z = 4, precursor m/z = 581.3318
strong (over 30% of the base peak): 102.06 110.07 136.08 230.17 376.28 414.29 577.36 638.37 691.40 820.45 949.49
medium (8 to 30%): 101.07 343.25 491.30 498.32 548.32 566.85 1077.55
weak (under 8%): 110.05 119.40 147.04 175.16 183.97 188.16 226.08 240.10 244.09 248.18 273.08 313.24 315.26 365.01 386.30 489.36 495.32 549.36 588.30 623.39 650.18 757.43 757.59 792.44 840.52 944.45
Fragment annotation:
mz,ion
230.17,tag ion
110.07,imm(H)
414.29,b2
376.28,y1
102.06,imm(E)
691.40,b4
577.36,b3
638.37,y3
136.08,imm(Y)
820.45,b5
949.49,b6
498.32,y4(2+)
566.85,y5(2+)
1077.55,b7
343.25,b1
491.30,y2
101.07,imm(Q)
623.39,y6(2+)
549.36,a3
315.26,a1
386.30,a2
Sequence: [TMT6plex]-LAYNEEQIHK[TMT6plex]FDK[TMT6plex] 0.99
Mods: a TMT 6/10/11-plex tag on the N-terminus, a TMT 6/10/11-plex tag on K10 and a TMT 6/10/11-plex tag on K13; Elemental formula: C98[13C]12H171N22[15N]3O29; Precursor error: -0.3 ppm; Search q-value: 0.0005; Observed mass: 2321.298 Da; Order taken from the database: none

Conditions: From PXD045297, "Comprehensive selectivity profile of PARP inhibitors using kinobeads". This sample is of Homo sapiens origin. Conditions of this sample: material: lysate mix of HEK293, K-562, HepG2 cells and placenta; method: kinobeads pull-down, TMT labelled. Protease: trypsin.